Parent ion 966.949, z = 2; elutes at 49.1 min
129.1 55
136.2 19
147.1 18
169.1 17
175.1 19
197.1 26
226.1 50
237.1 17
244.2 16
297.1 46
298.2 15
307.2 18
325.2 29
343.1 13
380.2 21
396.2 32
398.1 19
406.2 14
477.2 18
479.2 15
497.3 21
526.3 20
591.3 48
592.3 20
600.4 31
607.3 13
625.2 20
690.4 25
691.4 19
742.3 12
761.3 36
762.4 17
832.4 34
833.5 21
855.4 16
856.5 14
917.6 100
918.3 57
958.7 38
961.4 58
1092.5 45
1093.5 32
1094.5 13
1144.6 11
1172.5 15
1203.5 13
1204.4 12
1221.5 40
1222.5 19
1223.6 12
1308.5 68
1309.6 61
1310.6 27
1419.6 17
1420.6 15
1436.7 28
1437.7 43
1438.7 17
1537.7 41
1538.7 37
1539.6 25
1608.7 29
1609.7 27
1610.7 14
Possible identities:
1. VPQATQSEMEAAVNACQR	99%
Mods: none | Chemical formula: C77H129N25O29S2 | Calculated mass: 1931.8829 Da | Intensity explained: 65% | Precursor neutral mass: 1931.883 Da | Order not fixed by the main ion series: C16-Q17
Fragment ions: 175.1 (y1), 406.2 (y3), 477.2 (y4), 591.3 (y5), 690.4 (y6), 761.3 (y7), 832.4 (y8), 961.4 (y9), 1092.5 (y10), 1221.5 (y11), 1308.5 (y12), 1436.7 (y13), 1537.7 (y14), 1608.7 (y15), 917.6 (y17(2+)), 197.1 (b2), 325.2 (b3), 396.2 (b4), 497.3 (b5), 625.2 (b6), 1172.5 (b11), 1203.5 (y11-18), 1419.6 (y13-17), 307.2 (b3-18), 479.2 (b5-18), 607.3 (b6-18), 169.1 (a2), 297.1 (a3), 592.3 (y5 13C), 762.4 (y7 13C), 833.5 (y8 13C), 1093.5 (y10 13C), 1204.4 (y11-18 13C), 1222.5 (y11 13C), 1309.6 (y12 13C), 1420.6 (y13-17 13C), 1538.7 (y14 13C), 1609.7 (y15 13C)

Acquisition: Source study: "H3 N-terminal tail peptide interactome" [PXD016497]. The sample analysed here came from Xenopus laevis. Conditions of this sample: material: egg extract; extract: biotinylated H3.3 N-terminal tail peptide pull-down, streptavidin beads. Digestion protease: trypsin. MS2 spectra: HCD, acquired on Orbitrap Fusion. Expect fragment mass errors of up to 0.5 m/z.